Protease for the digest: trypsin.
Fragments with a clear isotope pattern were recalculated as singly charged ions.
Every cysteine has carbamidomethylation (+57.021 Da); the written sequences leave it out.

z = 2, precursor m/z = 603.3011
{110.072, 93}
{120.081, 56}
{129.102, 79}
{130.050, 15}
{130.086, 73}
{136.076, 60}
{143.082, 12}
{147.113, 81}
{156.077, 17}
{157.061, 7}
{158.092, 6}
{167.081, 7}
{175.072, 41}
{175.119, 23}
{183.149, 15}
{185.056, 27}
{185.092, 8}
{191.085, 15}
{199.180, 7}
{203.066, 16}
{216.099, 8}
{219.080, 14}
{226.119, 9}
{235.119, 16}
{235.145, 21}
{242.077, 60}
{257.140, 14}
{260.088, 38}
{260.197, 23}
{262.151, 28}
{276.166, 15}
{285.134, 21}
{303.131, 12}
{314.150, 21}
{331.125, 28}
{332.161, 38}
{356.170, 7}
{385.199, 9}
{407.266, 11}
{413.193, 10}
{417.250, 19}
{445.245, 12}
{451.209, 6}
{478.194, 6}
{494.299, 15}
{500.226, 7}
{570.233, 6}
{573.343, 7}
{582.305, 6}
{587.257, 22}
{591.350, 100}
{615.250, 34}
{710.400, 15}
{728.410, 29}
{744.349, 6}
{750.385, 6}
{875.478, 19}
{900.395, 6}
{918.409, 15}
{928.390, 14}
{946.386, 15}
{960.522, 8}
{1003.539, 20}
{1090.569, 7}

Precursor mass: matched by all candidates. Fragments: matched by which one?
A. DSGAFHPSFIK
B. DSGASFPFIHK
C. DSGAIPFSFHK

Candidate A: DSGAFHPSFIK.

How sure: high
What each peak is: immonium H (110.072); immonium F (120.081); y1-H2O (129.102); y1-NH3 (130.086); y1 (147.113); int PS-H2O (167.081); a2 (175.072); b2-H2O (185.056); int PS (185.092); b2 (203.066); int SGA (216.099); int HP (235.119); b3-H2O (242.077); int FH-CO (257.140); b3 (260.088); y2 (260.197); int FH (285.134); a4 (303.131); int PSF-H2O (314.150); b4 (331.125); int PSF (332.161); int AFH (356.170); y3 (407.266); int GAFH (413.193); int PSFI (445.245); b5 (478.194); y4 (494.299); y5-H2O (573.343); a6 (587.257); y5 (591.350); b6 (615.250); y6-H2O (710.400); y6 (728.410); y7 (875.478); b9-H2O (928.390); y9 (1003.539); y10 (1090.569)